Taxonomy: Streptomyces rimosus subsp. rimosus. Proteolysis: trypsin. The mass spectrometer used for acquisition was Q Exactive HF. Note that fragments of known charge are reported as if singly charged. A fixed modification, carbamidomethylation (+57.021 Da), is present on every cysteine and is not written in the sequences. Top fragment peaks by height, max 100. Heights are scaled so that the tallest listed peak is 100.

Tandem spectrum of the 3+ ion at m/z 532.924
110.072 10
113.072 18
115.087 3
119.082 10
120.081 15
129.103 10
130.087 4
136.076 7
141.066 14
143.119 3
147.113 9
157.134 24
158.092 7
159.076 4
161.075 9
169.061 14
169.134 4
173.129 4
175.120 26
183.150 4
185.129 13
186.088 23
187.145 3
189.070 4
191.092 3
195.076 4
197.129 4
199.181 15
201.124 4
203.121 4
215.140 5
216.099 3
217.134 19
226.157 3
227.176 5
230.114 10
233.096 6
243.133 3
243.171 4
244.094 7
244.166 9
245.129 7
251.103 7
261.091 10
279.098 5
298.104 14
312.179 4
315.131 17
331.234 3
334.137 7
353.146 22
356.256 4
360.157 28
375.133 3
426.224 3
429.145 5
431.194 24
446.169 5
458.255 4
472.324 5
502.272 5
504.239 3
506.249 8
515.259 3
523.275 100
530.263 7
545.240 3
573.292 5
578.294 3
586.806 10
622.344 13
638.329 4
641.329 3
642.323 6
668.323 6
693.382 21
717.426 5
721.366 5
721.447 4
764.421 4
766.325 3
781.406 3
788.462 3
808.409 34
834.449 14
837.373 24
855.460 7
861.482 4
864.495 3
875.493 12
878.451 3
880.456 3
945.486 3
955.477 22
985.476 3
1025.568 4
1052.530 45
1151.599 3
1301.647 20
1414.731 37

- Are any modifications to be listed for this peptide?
  Negative.

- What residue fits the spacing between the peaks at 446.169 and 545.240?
  The residue matching the gap of 99.071 is valine (V), residue mass 99.068.

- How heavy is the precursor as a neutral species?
  1595.750 Da, found by subtracting 1.00728 from the m/z and multiplying the difference by 3.

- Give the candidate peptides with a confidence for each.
  * ANEMVPFDAVPNHR [99%]

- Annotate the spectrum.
  110.072 Imm-H; 120.081 Imm-F; 158.092 a2; 169.061 b2-NH3; 175.120 y1; 186.088 b2; 298.104 b3-NH3; 312.179 y2; 315.131 b3; 360.157 int(PFD); 375.133 int(NEM); 426.224 y3; 429.145 b4-NH3; 431.194 int(PFDA); 446.169 b4; 506.249 y4-NH3; 523.275 y4; 530.263 int(PFDAV); 545.240 b5; 622.344 y5; 693.382 y6; 808.409 y7; 955.477 y8; 1052.530 y9; 1151.599 y10

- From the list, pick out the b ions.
  b2, b3, b4 and b5.

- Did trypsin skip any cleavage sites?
  The peptide contains none.

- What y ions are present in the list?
  y1, y2, y3, y4, y5, y6, y7, y8, y9 and y10.

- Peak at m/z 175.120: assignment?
  m/z 175.120 is identified as y1, representing the last residue (R), charge 1+.